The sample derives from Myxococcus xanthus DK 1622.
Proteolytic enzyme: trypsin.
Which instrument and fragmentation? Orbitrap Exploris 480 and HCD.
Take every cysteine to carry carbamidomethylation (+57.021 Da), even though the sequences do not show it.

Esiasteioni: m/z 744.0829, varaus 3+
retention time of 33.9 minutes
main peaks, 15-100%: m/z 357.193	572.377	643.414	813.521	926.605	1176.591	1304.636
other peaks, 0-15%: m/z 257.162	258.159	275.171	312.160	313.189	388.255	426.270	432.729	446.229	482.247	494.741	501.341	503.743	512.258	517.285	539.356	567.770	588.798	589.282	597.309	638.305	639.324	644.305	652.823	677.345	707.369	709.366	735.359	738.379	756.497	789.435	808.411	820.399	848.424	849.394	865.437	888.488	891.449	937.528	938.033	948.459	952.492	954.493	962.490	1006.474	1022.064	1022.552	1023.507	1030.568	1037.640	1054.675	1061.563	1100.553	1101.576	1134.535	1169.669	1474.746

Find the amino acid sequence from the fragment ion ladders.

At charge 3+, a precursor m/z of 744.0829 gives a neutral mass of 2229.227 Da.

The y ladder begins at 19.018 (water plus a proton) and is read from the C-terminus:
y2 275.171: +256.153 = perhaps K + Q (order unknown)
y3 388.255: +113.084 = L/I
y4 501.341: +113.086 = L/I
y5 572.377: +71.036 = A
y6 643.414: +71.037 = A
y7 756.497: +113.083 = L/I
y8 813.521: +57.024 = G
y9 926.605: +113.084 = L/I
y10 1054.675: +128.070 = Q
Difference between MH+ and the last y ion: 1175.56 = a stretch of undetermined residues

b ions, from the N-terminus, starting at a proton (1.007):
b 357.193: +356.186 = a stretch of undetermined residues
b 707.369: +350.176 = a stretch of undetermined residues
b 808.411: +101.042 = T
b 865.437: +57.026 = G
b 962.490: +97.053 = P
b 1061.563: +99.073 = V
b 1176.591: +115.028 = D
b 1304.636: +128.045 = Q
b 1474.746: +170.110 = perhaps A + V, or G + L/I (order unknown)

What the steps support is [356.186][350.176]TGPVDQLGLAALL[256.153]; they leave the rest open. L = Leu or Ile.

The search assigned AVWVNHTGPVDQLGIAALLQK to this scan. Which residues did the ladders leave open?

AVW weighs 356.185, for the gap of 356.186.
VNH weighs 350.170, for the gap of 350.176.
QK weighs 256.154, for the gap of 256.153.
The whole peptide comes to 2229.227 Da, against 2229.227 measured.

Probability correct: 0.99
Identified fragments: y8 at 813.521, y6 at 643.414, y9 at 926.605, y5 at 572.377, b12 at 1304.636, b11 at 1176.591, b3 at 357.193, y7 at 756.497, y19(2+) at 1030.568, y3 at 388.255, b10 at 1061.563, b12(2+) at 652.823, y2 at 275.171, b8 at 865.437, y4 at 501.341, b13(2+) at 709.366, y19-NH3(2+) at 1022.064, b11(2+) at 588.798, int ALLQ at 426.270, y18(2+) M+1 at 938.033, b6 at 707.369, b7 at 808.411, y18(2+) at 937.528, b14 at 1474.746, y10 at 1054.675, y2-H2O at 257.162, b9 at 962.490, int GIAA at 313.189, y10-NH3 at 1037.640, b12-NH3(2+) at 644.305